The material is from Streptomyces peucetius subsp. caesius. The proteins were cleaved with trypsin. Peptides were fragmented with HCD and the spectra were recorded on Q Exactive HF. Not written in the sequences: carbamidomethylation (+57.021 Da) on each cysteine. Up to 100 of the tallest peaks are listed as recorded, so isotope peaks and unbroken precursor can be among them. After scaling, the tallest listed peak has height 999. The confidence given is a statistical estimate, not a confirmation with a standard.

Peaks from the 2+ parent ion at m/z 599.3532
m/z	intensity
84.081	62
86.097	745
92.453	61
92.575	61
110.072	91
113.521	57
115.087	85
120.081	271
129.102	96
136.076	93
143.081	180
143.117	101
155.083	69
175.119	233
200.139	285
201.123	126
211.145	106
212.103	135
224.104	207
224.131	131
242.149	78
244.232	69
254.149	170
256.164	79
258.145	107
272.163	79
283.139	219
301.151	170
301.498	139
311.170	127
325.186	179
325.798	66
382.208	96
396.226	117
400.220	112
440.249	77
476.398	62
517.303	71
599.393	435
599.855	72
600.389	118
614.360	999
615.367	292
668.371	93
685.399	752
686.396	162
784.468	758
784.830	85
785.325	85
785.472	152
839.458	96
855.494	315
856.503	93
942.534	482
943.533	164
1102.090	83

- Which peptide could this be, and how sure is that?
  1. AALSAVAPGTALR (0.99)

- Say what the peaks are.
  imm. L/I = 86.097, a2 = 115.087, b2 = 143.081, int PG = 155.083, y1 = 175.119, int LS = 201.123, int AVA = 242.149, b3 = 256.164, int SAV = 258.145, b4-H2O = 325.186, b5-H2O = 396.226, int PGTAL = 440.249, y5 = 517.303, y6 = 614.360, y6+i = 615.367, y7-NH3 = 668.371, y7 = 685.399, y8 = 784.468, y8+i = 785.472, b10 = 839.458, y9 = 855.494, y9+i = 856.503, y10 = 942.534, y10+i = 943.533

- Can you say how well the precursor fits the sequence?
  From the calculated m/z, 599.3511, an error of +3.4 ppm follows.